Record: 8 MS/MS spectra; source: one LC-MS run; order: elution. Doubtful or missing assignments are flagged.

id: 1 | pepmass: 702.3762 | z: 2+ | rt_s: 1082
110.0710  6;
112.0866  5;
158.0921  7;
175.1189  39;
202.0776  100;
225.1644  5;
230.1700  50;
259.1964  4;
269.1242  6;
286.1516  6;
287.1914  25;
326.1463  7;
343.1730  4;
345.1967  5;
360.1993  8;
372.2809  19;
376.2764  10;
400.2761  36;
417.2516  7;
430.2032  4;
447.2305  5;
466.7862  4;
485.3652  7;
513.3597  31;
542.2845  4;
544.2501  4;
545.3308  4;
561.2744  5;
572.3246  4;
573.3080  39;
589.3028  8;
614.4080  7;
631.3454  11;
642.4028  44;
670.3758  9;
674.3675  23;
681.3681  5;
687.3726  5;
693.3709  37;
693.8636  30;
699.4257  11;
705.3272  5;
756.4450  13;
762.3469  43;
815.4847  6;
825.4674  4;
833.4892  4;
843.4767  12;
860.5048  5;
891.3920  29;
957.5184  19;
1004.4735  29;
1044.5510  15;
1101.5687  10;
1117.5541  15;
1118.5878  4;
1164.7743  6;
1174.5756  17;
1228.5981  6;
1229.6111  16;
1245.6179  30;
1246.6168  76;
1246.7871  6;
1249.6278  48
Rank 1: [+229.1629]-GIIEGSGEAWR
How sure: 0.90
Next best: none
Annotated peaks:
112.0866,Imm-R-17
158.0921,y1-17
175.1189,y1
230.1700,intact tag
259.1964,a1
287.1914,b1
372.2809,a2
400.2761,b2
485.3652,a3
513.3597,b3
544.2501,y4-17
561.2744,y4
614.4080,a4
642.4028,b4
693.3709,p-18^2
693.8636,p-17^2
699.4257,b5
705.3272,y6
762.3469,y7
815.4847,a7
825.4674,b7-18
843.4767,b7
891.3920,y8
1004.4735,y9
1117.5541,y10

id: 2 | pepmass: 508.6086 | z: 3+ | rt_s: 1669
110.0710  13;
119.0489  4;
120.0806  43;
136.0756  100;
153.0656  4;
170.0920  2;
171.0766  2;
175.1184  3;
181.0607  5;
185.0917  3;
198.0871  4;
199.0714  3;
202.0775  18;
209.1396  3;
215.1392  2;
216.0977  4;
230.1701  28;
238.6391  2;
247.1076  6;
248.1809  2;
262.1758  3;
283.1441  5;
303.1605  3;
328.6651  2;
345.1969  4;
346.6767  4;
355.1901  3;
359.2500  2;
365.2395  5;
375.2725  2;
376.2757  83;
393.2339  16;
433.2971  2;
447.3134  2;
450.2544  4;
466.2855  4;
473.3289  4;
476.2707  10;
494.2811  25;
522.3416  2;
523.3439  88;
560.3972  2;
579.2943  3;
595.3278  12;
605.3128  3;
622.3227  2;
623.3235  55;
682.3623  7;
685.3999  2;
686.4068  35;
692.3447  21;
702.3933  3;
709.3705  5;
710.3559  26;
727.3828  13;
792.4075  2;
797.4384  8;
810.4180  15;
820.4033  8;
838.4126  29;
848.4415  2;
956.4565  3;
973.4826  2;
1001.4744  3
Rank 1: [+229.1629]-YTESQYFK[+229.1629]
How sure: 0.95
Next best: none
Annotated peaks:
120.0806,Imm-F
136.0756,Imm-Y
198.0871,internal-SQ-18
216.0977,internal-SQ
230.1701,intact tag
262.1758,y2^2
359.2500,y1-17
365.2395,a1
376.2757,y1
393.2339,b1
466.2855,a2
476.2707,b2-18
494.2811,b2
523.3439,y2
595.3278,a3
605.3128,b3-18
623.3235,b3
682.3623,a4
686.4068,y3
692.3447,b4-18
710.3559,b4
797.4384,y4-17
810.4180,a5
820.4033,b5-18
838.4126,b5
973.4826,a6
1001.4744,b6

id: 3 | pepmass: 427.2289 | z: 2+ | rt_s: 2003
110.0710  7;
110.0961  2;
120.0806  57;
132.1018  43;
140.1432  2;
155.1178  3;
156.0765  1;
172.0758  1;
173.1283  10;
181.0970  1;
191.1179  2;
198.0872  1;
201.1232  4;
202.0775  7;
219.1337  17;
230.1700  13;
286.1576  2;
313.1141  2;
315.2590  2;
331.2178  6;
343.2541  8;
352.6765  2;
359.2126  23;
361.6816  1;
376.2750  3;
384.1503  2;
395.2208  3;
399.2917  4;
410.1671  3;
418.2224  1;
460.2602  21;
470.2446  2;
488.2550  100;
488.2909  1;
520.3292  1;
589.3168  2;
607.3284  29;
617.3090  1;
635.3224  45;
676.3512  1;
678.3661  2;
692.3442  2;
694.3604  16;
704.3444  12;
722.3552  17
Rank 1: no confident match

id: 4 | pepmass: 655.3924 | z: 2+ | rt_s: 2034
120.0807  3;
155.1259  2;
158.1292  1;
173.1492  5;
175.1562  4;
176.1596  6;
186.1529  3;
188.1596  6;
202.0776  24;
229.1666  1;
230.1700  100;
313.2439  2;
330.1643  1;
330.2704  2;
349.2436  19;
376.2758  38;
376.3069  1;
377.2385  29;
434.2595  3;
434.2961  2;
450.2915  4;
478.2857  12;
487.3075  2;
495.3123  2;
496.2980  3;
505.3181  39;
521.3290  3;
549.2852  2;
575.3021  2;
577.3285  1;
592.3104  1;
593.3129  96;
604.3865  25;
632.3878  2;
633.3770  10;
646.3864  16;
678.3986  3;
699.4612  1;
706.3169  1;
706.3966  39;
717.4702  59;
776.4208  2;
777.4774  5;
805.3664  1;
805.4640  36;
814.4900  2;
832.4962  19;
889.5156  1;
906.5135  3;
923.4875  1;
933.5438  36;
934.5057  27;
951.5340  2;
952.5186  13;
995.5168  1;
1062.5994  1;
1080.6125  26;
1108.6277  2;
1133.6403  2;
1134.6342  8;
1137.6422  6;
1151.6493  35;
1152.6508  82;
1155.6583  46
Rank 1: [+229.1629]-FTDLVEK[+229.1629]
How sure: 0.95
Next best: none
Annotated peaks:
120.0807,Imm-F
230.1700,intact tag
330.1643,internal-TDL
349.2436,a1
376.2758,y1
377.2385,b1
450.2915,a2
478.2857,b2
487.3075,y2-18
505.3181,y2
575.3021,b3-18
593.3129,b3
604.3865,y3
646.3864,p-18^2
678.3986,a4
699.4612,y4-18
706.3966,b4
717.4702,y4
805.4640,b5
814.4900,y5-18
832.4962,y5
906.5135,a6
933.5438,y6
934.5057,b6

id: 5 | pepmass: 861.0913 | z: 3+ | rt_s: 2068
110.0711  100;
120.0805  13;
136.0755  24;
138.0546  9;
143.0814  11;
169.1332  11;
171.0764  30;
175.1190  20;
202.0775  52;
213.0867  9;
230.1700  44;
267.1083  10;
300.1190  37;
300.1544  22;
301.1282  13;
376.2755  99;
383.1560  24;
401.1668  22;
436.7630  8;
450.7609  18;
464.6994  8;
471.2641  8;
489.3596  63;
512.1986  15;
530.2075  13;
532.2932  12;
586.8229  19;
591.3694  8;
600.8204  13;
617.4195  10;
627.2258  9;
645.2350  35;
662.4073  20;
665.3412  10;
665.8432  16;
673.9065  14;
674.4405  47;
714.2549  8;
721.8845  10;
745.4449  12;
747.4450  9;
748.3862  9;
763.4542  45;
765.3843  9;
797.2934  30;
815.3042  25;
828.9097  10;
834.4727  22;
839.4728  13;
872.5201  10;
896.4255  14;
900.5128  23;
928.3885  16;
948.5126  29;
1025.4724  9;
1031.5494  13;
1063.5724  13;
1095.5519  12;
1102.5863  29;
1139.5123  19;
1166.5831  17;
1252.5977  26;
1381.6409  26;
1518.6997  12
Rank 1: [+229.1629]-TLFATHYHELNEMTVNFER
How sure: 0.99
Next best: none
Annotated peaks:
110.0711,Imm-H
120.0805,Imm-F
136.0755,Imm-Y
175.1190,y1
230.1700,intact tag
450.7609,b6^2
532.2932,b7^2
591.3694,b3
600.8204,b8^2
662.4073,b4
665.3412,b9^2
665.8432,b9^2 M+1
721.8845,b10^2
745.4449,b5-18
763.4542,b5
765.3843,y6
872.5201,a6
896.4255,y7
900.5128,b6
1025.4724,y8
1063.5724,b7
1139.5123,y9
1252.5977,y10
1381.6409,y11
1518.6997,y12

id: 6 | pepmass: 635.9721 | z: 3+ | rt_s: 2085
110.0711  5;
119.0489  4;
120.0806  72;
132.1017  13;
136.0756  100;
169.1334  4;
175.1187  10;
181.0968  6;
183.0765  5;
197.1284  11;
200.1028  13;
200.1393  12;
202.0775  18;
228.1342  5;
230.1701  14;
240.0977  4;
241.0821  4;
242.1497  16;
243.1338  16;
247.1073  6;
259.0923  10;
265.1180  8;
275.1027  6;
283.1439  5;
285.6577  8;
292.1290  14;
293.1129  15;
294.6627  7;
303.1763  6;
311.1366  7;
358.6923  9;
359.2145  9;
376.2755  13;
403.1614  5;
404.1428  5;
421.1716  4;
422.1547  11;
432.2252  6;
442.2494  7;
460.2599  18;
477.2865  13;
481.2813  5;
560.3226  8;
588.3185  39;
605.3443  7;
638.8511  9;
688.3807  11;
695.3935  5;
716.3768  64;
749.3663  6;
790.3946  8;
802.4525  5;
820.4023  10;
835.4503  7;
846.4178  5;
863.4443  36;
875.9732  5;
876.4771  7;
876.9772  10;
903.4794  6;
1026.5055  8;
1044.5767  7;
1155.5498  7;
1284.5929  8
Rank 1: [+229.1629]-ETQQFYEEYQAQL
How sure: 0.98
Next best: none
Annotated peaks:
120.0806,Imm-F
132.1017,y1
136.0756,Imm-Y
200.1028,internal-QA
230.1701,intact tag
241.0821,internal-EE-18
242.1497,y2-18
243.1338,y2-17
259.0923,internal-EE
265.1180,internal-YE-28
275.1027,internal-YE-18
283.1439,internal-FY-28
292.1290,internal-YQ
293.1129,internal-YE
311.1366,internal-FY
359.2145,b1
403.1614,internal-EYQ-18
404.1428,internal-YEE-18
421.1716,internal-EYQ
422.1547,internal-YEE
442.2494,b2-18
460.2599,b2
560.3226,a3
588.3185,b3
688.3807,a4
716.3768,b4
835.4503,a5
846.4178,b5-17
863.4443,b5
1026.5055,b6
1155.5498,b7
1284.5929,b8

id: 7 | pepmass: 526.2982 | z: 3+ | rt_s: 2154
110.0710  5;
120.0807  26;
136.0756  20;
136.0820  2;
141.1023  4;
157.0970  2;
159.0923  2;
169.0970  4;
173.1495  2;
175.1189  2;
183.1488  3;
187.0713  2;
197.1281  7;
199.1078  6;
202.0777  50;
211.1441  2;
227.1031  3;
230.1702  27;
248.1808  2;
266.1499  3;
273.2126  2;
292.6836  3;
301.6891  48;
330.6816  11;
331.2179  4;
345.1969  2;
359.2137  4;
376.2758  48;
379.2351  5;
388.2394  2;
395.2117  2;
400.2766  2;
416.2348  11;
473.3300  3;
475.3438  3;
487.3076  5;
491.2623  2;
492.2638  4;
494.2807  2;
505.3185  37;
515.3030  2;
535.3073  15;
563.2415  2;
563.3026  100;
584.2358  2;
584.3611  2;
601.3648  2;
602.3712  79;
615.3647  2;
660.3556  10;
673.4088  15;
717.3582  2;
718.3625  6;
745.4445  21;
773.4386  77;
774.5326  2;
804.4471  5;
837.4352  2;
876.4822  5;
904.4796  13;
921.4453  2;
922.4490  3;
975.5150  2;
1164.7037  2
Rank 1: [+229.1629]-EGFPLMAPEK[+229.1629]
How sure: 0.75
Next best: other (0.25)
Annotated peaks:
120.0807,Imm-F
141.1023,internal-AP-28
169.0970,internal-AP
183.1488,internal-PL-28
199.1078,internal-PE-28
211.1441,internal-PL
227.1031,internal-PE
230.1702,intact tag
292.6836,y3-18^2
301.6891,y3^2
331.2179,a1
359.2137,b1
376.2758,y1
388.2394,a2
416.2348,b2
487.3076,y2-18
505.3185,y2
535.3073,a3
563.3026,b3
584.3611,y3-18
602.3712,y3
660.3556,b4
673.4088,y4
745.4445,a5
773.4386,b5
804.4471,y5
876.4822,a6
904.4796,b6
975.5150,b7

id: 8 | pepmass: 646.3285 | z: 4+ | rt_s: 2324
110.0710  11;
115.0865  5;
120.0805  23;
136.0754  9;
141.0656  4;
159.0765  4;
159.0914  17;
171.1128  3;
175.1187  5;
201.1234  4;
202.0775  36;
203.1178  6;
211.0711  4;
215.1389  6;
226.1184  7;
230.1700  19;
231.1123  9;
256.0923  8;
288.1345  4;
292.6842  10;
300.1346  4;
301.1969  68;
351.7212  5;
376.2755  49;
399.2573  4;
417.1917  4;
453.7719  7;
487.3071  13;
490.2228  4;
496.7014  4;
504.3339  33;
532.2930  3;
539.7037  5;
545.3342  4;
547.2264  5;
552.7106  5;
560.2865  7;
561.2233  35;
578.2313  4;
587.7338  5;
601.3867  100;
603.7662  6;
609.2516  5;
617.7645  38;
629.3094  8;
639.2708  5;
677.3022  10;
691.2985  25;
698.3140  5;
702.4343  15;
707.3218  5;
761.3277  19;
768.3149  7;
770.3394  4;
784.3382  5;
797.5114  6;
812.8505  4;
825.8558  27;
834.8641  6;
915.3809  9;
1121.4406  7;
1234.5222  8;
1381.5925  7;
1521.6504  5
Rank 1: unknown

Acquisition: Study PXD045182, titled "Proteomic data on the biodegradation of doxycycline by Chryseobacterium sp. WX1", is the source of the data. The sample was taken from Chryseobacterium sp. P567. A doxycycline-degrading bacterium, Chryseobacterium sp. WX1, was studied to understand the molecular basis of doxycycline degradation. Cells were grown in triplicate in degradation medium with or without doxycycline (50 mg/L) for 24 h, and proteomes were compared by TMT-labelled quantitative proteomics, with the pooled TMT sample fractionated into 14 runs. Sample conditions: strain: WX1; material: cells; time: 24 h; medium: doxycycline degradation medium. Protease for the digest: trypsin. The fragmentation method was HCD, and the measurements were made on Orbitrap Exploris 480.